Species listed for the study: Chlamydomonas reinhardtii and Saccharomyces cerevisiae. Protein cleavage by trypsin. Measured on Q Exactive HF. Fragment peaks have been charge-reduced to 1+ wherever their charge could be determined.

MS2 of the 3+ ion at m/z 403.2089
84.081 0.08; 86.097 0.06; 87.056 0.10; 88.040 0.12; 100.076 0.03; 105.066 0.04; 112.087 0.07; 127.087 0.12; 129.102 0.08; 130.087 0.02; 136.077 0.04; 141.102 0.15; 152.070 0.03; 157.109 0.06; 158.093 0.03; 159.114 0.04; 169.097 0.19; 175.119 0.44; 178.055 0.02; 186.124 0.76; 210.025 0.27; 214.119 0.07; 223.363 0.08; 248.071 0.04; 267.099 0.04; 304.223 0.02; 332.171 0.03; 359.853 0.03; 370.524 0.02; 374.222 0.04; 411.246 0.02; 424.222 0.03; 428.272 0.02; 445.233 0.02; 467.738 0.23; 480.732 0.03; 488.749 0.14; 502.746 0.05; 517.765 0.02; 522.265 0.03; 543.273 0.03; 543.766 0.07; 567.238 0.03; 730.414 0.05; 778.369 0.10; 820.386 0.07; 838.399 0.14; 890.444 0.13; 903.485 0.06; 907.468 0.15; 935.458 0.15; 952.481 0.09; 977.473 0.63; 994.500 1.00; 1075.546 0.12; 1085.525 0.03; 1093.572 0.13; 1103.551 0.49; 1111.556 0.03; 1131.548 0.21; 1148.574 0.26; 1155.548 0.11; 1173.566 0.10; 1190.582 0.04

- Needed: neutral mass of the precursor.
  1206.605 Da. Working: subtract the proton mass 1.00728 from the m/z, then multiply by 3.

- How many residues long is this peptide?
  Residues: 9.

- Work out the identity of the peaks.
  175.119 y1 +R | 428.272 y3 +PR | 374.222 y5++ +YR | 907.468 y6 +C[+57.0215] | 994.500 y7 +S | 332.171 y7+++ | 1093.572 y8 +V | 214.119 b2 +NV | 157.109 y1-H2O | 158.093 y1-NH3 | 411.246 y3-NH3 | 730.414 y5-NH3 | 890.444 y6-NH3 | 977.473 y7-NH3 | 488.749 y7-H2O++ | 87.056 a1 | 186.124 a2 | 248.071 int. SC[+57.0215] | 567.238 int. SC[+57.0215]YR | 112.087 immonium R-NH3 | 136.077 immonium Y

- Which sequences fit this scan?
  NVSC[+57.0215]YRPRR (almost certain, 99%)